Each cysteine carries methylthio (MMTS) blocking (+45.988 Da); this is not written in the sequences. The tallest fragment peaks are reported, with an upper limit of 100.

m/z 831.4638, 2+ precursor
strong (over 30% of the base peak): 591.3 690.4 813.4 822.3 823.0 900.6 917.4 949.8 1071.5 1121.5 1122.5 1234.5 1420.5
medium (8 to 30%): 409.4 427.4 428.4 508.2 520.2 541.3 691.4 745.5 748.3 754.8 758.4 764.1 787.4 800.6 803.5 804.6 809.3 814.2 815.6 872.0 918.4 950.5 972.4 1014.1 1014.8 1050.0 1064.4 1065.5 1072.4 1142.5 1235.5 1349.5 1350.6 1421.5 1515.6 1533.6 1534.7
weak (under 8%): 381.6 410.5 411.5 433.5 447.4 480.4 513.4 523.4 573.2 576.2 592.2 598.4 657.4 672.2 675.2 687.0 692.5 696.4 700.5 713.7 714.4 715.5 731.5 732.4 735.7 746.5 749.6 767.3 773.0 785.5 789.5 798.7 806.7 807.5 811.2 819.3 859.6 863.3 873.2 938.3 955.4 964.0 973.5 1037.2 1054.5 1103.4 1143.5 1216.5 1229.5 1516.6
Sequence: KLADLGFNLVASGGTAK [99%]
Elemental formula: C74H124N20O23; Monoisotopic mass: 1660.9148 Da; Error: -1.1 ppm; Intensity explained: 56%; Taxon: Bemisia tabaci
Explained peaks:
mz,ion
428.4,b_4
513.4,a_5
520.2,y_6
541.3,b_5
573.2,y_7-H2O
591.3,y_7
592.2,y_7 isotope
598.4,b_6
690.4,y_8
691.4,y_8 isotope
745.5,b_7
746.5,b_7 isotope
758.4,b_16++ or y_16-H2O++
785.5,y_9-H2O
803.5,y_9
804.6,y_9 isotope
822.3,precursor-H2O++
859.6,b_8
917.4,y_10
918.4,y_10 isotope
955.4,b_9-NH3
972.4,b_9
973.5,b_9 isotope
1054.5,b_10-NH3
1064.4,y_11
1065.5,y_11 isotope
1071.5,b_10
1072.4,b_10 isotope
1121.5,y_12
1122.5,y_12 isotope
1142.5,b_11
1143.5,b_11 isotope
1229.5,b_12
1234.5,y_13
1235.5,y_13 isotope
1349.5,y_14
1350.6,y_14 isotope
1420.5,y_15
1421.5,y_15 isotope
1533.6,y_16
1534.7,y_16 isotope

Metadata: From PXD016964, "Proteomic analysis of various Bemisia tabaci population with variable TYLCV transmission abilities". Sample species: Bemisia tabaci. Experimental condition: material: whole adult insects; medium: cotton seedlings. Peptides were produced with trypsin as the protease. The instrument used was LTQ Orbitrap Velos. Fragment tolerance: 0.5 m/z.